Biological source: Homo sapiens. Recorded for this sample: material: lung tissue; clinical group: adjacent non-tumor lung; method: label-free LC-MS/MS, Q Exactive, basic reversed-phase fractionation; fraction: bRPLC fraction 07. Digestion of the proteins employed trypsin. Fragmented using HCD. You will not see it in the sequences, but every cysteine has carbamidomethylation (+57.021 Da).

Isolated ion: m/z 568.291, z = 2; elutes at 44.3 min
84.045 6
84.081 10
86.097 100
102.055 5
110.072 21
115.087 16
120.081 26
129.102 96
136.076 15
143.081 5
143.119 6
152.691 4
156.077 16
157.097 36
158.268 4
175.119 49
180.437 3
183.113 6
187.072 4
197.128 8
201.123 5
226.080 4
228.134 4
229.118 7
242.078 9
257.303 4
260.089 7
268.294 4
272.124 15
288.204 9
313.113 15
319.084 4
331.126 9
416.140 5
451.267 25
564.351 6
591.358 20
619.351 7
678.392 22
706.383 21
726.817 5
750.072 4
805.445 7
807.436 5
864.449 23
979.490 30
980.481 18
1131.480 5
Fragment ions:
y1+	175.119
y2+	288.204
y3+	451.267
y4+	564.351
y5+	678.392
y6+	807.436
y7+	864.449
y8+	979.490
b1+	157.097
b2+	272.124
a1+	129.102
int(GE)	187.072
int(NI)	228.134
int(DGEN)	416.140
imm(E-H2O)	84.045
imm(L/I)	86.097
imm(E)	102.055
imm(Y)	136.076
Call: [Carbamyl]-LDGENIYIR (0.99)
Mods: carbamylation on the N-terminus
Formula: C49H78N14O17
Theoretical neutral mass: 1134.5669 Da
Matched intensity: 62%
Bond coverage: 8 of 8
Protein's organism: Homo sapiens
Observed mass: 1134.567 Da
Order not shown by the fragments: none